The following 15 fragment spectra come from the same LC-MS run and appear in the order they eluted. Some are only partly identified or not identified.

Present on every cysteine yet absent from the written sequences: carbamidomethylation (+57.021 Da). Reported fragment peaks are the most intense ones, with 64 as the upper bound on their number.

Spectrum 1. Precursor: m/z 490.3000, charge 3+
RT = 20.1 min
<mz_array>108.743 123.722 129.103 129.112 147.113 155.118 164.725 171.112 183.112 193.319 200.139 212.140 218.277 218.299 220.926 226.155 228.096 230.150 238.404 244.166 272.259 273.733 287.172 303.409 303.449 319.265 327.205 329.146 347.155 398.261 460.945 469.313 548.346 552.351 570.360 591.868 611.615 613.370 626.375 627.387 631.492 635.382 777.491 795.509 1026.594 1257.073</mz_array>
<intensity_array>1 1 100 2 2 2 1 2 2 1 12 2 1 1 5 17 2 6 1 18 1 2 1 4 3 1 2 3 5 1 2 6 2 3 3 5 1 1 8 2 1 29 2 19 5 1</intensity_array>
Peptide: AKSSATKPKTPKPK [99%]
Matched intensity: 81%; Cleavages seen: 8 of 13; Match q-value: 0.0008
Explained peaks: 147.11 y1 +K | 244.17 y2 +P | 469.31 y4 +PK | 570.36 y5 +T | 795.51 y7 +PK | 398.26 y7 2+ | 548.35 y10 2+ +ATK | 591.87 y11 2+ +S | 635.38 y12 2+ +S | 200.14 b2 +AK | 287.17 b3 +S | 613.37 b12 2+ | 129.10 y1-H2O | 226.16 y2-H2O | 552.35 y5-H2O | 777.49 y7-H2O | 626.38 y12-H2O 2+ | 183.11 b2-NH3 | 327.21 TKP internal | 347.16 SSAT internal

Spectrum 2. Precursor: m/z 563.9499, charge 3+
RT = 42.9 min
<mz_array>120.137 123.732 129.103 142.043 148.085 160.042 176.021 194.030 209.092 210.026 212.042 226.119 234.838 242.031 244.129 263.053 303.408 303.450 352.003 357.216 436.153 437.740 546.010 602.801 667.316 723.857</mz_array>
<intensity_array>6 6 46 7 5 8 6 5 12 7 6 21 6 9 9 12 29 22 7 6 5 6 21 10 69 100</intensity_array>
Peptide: DKIETNDRQLACAR [90%]
Matched intensity: 49%; Cleavages seen: 4 of 13; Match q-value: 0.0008
Explained peaks: 437.74 y7 2+ | 602.80 y10 2+ +TND | 667.32 y11 2+ +E | 723.86 y12 2+ +I | 244.13 b2 +DK | 357.22 b3 +I | 226.12 b2-H2O

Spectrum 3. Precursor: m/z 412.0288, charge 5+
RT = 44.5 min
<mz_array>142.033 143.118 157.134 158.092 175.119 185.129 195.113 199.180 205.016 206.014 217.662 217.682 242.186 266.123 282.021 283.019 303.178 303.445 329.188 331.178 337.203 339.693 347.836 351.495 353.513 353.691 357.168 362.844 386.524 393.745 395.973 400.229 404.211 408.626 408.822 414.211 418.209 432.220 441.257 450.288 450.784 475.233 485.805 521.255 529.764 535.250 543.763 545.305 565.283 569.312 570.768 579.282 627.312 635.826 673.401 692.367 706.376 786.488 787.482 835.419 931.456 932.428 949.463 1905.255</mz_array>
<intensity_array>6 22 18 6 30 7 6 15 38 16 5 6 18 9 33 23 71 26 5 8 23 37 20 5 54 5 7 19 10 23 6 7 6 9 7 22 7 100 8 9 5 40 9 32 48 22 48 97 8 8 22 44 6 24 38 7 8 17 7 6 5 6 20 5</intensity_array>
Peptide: GLRNQHENHAILKIEGAR [99%]
Matched intensity: 66%; Cleavages seen: 13 of 17; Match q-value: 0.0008
Explained peaks: 175.12 y1 +R | 303.18 y3 +GA | 432.22 y4 +E | 545.31 y5 +I | 673.40 y6 +K | 337.20 y6 2+ | 786.49 y7 +L | 393.75 y7 2+ | 450.29 y8 2+ +I | 485.81 y9 2+ +A | 441.26 b4 | 569.31 b5 +Q | 706.38 b6 +H | 353.69 b6 2+ | 835.42 b7 +E | 418.21 b7 2+ | 949.46 b8 +N | 475.23 b8 2+ | 543.76 b9 2+ +H | 362.84 b9 3+ | 579.28 b10 2+ +A | 386.52 b10 3+ | 635.83 b11 2+ +I | 692.37 b12 2+ +L | 158.09 y1-NH3 | 414.21 y4-H2O | 931.46 b8-H2O | 932.43 b8-NH3 | 535.25 b9-NH3 2+ | 570.77 b10-NH3 2+ | 627.31 b11-NH3 2+ | 143.12 a2 | 408.63 parent-NH3 5+ | 157.13 AI-CO internal | 185.13 AI internal | 242.19 LK internal | 266.12 QH internal

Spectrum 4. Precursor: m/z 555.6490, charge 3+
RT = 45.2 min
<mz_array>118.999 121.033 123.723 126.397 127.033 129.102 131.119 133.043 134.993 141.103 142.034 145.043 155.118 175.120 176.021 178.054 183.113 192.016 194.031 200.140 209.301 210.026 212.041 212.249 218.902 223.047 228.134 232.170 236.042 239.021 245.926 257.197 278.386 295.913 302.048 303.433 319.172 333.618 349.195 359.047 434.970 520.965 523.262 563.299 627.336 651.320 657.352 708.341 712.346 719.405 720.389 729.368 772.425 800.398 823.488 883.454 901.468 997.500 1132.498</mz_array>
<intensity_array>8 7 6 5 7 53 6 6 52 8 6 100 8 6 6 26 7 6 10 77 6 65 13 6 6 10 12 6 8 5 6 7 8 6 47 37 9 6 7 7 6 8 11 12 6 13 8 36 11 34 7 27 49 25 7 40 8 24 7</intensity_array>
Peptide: NIAIKKNPEELNGPK [90%]
Matched intensity: 26%; Cleavages seen: 6 of 14; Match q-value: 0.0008
Explained peaks: 657.35 y6 | 883.45 y8 +PE | 997.50 y9 +N | 563.30 y10 2+ +K | 627.34 y11 2+ +K | 719.41 y13 2+ +AI | 228.13 b2 +NI | 129.10 y1-H2O | 200.14 a2

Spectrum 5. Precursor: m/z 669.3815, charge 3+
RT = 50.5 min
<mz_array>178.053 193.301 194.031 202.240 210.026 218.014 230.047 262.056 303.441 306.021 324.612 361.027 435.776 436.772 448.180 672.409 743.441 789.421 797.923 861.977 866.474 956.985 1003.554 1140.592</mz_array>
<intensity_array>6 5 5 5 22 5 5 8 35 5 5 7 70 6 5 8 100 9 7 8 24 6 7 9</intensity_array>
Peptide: GLIKQVVQHHSQVIYTR [90%]
Matched intensity: 15%; Cleavages seen: 4 of 16; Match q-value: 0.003
Explained peaks: 866.47 y7 | 1140.59 y9 +HH | 797.92 y13 2+ | 861.98 y14 2+ +K | 789.42 y13-NH3 2+

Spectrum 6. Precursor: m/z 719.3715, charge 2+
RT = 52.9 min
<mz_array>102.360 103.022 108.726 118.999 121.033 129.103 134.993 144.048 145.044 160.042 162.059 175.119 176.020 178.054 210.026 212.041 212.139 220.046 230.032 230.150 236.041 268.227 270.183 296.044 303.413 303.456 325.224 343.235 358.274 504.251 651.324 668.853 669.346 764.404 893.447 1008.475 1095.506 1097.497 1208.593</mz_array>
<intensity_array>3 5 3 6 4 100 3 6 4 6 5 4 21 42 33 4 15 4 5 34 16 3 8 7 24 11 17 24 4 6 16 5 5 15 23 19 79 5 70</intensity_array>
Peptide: TKLSDELFQSNR [99%]
Matched intensity: 49%; Cleavages seen: 9 of 11; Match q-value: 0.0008
Explained peaks: 175.12 y1 +R | 504.25 y4 +QSN | 651.32 y5 +F | 764.40 y6 +L | 893.45 y7 +E | 1008.48 y8 +D | 1095.51 y9 +S | 1208.59 y10 +L | 668.85 y11 2+ +K | 230.15 b2 +TK | 343.24 b3 +L | 212.14 b2-H2O | 325.22 b3-H2O

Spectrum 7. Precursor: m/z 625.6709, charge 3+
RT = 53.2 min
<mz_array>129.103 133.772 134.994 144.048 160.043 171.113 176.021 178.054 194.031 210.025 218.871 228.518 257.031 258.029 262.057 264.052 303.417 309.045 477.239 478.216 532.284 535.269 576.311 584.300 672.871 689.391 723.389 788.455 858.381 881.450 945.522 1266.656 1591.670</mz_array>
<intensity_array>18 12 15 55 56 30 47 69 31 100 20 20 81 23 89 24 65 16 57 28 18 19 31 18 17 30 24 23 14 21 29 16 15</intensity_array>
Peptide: LGASTTAAGSIVDKAAAAGSR [90%]
Matched intensity: 14%; Cleavages seen: 6 of 20; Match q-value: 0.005
Explained peaks: 532.28 y6 | 945.52 y10 | 672.87 y15 2+ | 723.39 y16 2+ +T | 881.45 y20 2+ | 171.11 b2 +LG | 584.30 b7-H2O

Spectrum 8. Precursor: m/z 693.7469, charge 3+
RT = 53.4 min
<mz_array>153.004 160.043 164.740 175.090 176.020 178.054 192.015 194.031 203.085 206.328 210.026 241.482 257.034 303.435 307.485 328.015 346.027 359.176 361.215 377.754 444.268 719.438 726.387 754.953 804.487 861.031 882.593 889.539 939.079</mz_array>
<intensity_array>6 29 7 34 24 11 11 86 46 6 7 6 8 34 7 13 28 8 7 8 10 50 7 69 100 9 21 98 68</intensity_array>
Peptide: AMVGIVAGGGRIDKPILKAGR [90%]
Matched intensity: 63%; Cleavages seen: 8 of 20; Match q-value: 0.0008
Explained peaks: 377.75 y7 2+ | 882.59 y8 +K | 719.44 y14 2+ | 754.95 y15 2+ +A | 804.49 y16 2+ +V | 861.03 y17 2+ +I | 889.54 y18 2+ +G | 939.08 y19 2+ +V | 203.09 b2 +AM | 359.18 b4 +VG | 175.09 a2

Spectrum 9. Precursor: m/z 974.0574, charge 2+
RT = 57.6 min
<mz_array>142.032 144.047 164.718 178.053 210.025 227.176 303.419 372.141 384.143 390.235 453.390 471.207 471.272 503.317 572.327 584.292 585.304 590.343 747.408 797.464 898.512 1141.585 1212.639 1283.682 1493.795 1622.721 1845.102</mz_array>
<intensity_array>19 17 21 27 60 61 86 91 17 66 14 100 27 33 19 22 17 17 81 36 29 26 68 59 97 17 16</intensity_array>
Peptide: LLINPLAAQDTPKTPAQR [90%]
Matched intensity: 42%; Cleavages seen: 8 of 17; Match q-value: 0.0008
Explained peaks: 471.27 y4 | 797.46 y7 +PKT | 898.51 y8 +T | 1141.59 y10 +QD | 1212.64 y11 +A | 1283.68 y12 +A | 1493.80 y14 +PL | 747.41 y14 2+ | 227.18 b2 +LL

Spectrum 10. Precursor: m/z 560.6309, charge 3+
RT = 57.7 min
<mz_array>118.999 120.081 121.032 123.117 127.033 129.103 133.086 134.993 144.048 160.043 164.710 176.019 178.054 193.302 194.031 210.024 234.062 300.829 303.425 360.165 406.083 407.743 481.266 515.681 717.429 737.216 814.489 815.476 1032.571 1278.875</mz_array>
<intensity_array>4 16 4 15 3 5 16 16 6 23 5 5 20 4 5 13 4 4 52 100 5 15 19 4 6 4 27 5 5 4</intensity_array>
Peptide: AATGEFAAFPTVDVKR [60%]
Explained peaks: 717.43 y6 | 814.49 y7 +P | 407.74 y7 2+ | 1032.57 y9 +AF | 120.08 imm. F

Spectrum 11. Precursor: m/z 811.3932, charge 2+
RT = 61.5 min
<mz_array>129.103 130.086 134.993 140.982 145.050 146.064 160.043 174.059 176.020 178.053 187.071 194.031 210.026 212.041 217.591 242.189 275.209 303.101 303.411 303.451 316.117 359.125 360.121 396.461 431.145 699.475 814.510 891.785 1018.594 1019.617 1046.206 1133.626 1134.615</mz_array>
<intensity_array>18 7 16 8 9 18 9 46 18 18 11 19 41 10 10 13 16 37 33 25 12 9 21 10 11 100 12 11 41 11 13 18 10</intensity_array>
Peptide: [+42.0106]-MEGEDGFDPTLLKK [99%]
Matched intensity: 54%; Cleavages seen: 8 of 13; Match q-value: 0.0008
Explained peaks: 275.21 y2 +KK | 699.48 y6 | 814.51 y7 +D | 1018.59 y9 +GF | 1133.63 y10 +D | 174.06 b1 +[+42.0106]-M | 303.10 b2 +E | 360.12 b3 +G | 129.10 y1-H2O | 130.09 y1-NH3 | 146.06 a1 | 187.07 EG internal | 242.19 LK internal

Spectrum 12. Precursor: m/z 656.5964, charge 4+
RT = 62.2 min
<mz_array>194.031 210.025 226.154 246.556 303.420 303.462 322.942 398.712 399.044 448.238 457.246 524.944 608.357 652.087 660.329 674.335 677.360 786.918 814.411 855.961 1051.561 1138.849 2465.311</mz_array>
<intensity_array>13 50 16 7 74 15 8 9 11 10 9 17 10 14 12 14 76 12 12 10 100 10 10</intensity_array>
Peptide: [-17.0265]-QRLNLSQLDPKTFADVHSSGLASR [90%]
Matched intensity: 62%; Cleavages seen: 6 of 23; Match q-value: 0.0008
Explained peaks: 677.36 y7 | 814.41 y8 +H | 457.25 y9 2+ +V | 674.34 y13 2+ | 786.92 y15 2+ +PK | 524.94 y15 3+ | 608.36 b5 | 1051.56 b9 | 855.96 b15 2+ | 660.33 y7-NH3 | 398.71 y8-H2O 2+ | 448.24 y9-H2O 2+ | 652.09 parent-H2O 4+ | 226.15 PK internal

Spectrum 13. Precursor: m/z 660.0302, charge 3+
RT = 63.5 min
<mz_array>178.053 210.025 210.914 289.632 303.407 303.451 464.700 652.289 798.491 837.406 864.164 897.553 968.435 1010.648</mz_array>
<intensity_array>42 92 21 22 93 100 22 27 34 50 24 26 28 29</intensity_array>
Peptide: TSLRGLAVVLMGKNTMMR [90%]
Matched intensity: 32%; Cleavages seen: 5 of 17; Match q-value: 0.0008
Explained peaks: 652.29 y5 | 837.41 y7 +GK | 968.44 y8 +M | 798.49 b8 | 897.55 b9 +V | 1010.65 b10 +L

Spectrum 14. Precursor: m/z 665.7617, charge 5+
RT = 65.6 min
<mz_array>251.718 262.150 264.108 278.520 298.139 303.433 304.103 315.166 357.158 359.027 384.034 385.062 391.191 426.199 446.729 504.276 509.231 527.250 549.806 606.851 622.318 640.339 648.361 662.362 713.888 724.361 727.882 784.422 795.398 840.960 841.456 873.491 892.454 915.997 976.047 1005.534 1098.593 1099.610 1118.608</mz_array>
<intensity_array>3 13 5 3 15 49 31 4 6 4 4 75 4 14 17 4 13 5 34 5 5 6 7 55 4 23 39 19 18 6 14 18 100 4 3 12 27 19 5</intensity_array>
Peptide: ILTHSHIAPQPQMLIPAEQTLLPAGYIESR [90%]
Matched intensity: 63%; Cleavages seen: 14 of 29; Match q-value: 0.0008
Explained peaks: 262.15 y2 +SR | 391.19 y3 +E | 504.28 y4 +I | 724.36 y6 +GY | 795.40 y7 +A | 892.45 y8 +P | 446.73 y8 2+ | 1005.53 y9 +L | 1118.61 y10 +L | 873.49 b8 | 1098.59 b10 +PQ | 549.81 b10 2+ | 662.36 b12 2+ +PQ | 727.88 b13 2+ +M | 784.42 b14 2+ +L | 840.96 b15 2+ +I | 916.00 b17-H2O 2+ | 298.14 PAE internal | 357.16 PQM internal | 426.20 PAEQ internal

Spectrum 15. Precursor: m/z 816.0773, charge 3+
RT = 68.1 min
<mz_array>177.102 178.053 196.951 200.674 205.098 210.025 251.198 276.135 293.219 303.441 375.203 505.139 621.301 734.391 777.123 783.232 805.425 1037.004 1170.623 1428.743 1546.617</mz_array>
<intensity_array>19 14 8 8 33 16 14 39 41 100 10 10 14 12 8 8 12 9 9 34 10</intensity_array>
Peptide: GFAVVEYDHPVEAVQAISMLDR [90%]
Matched intensity: 40%; Cleavages seen: 7 of 21; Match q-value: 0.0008
Explained peaks: 621.30 y5 | 734.39 y6 +I | 805.43 y7 +A | 1428.74 y13 | 205.10 b2 +GF | 276.14 b3 +A | 375.20 b4 +V | 177.10 a2

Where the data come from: The sample was prepared from Drosophila virilis. The study asks how the dosage compensation complex selects X-chromosome binding sites in Drosophila virilis compared with D. melanogaster. FLAG-tagged virilis MSL2 was affinity-purified and its interacting proteins identified by label-free mass spectrometry against FLAG-only control pull-downs, with 4 biological replicates each. Recorded for this sample: treatment: FLAG pull-down of MSL2vir-FLAG; extract: anti-FLAG affinity purification, on-bead tryptic digest. Digestion of the proteins employed trypsin. The fragmentation method was HCD, and the measurements were made on Q Exactive HF.